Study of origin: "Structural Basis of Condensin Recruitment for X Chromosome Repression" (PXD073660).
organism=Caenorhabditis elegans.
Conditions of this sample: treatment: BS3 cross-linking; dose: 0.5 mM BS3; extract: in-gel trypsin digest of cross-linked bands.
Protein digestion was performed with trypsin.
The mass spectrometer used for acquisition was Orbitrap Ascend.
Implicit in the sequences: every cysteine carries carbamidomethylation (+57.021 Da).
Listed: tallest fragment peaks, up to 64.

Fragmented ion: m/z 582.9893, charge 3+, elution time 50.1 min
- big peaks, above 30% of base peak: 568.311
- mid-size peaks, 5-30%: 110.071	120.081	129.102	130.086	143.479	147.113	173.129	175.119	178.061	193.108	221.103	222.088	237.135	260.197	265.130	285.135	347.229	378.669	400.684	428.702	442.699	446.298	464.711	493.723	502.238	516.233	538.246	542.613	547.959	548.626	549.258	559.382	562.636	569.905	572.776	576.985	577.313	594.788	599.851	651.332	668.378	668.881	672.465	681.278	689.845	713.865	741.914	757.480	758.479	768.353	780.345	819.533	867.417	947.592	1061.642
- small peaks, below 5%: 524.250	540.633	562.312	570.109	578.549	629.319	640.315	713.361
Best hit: (+26.02)-THFHHNQFIIVSLK
Confidence: 70%
Other possibilities: none
Observed mass: 1745.946 Da
Peak identities: imm. H at 110.071, imm. F at 120.081, y1-H2O+ at 129.102, y1-NH3+ at 130.086, y1+ at 147.113, a2+ at 237.135, y2+ at 260.197, b2+ at 265.130, int HF at 285.135, y3+ at 347.229, b6++ at 400.684, y4+ at 446.298, b7++ at 464.711, b8++ at 538.246, y13+++ at 540.633, b4+ at 549.258, y5+ at 559.382, precursor-H2O+++ at 576.985, precursor-NH3+++ at 577.313, b9++ at 594.788, y10++ at 599.851, b10++ at 651.332, y11++ at 668.378, y11++ iso1 at 668.881, y6+ at 672.465, y12++ at 741.914, y7+ at 819.533, y8+ at 947.592, y9+ at 1061.642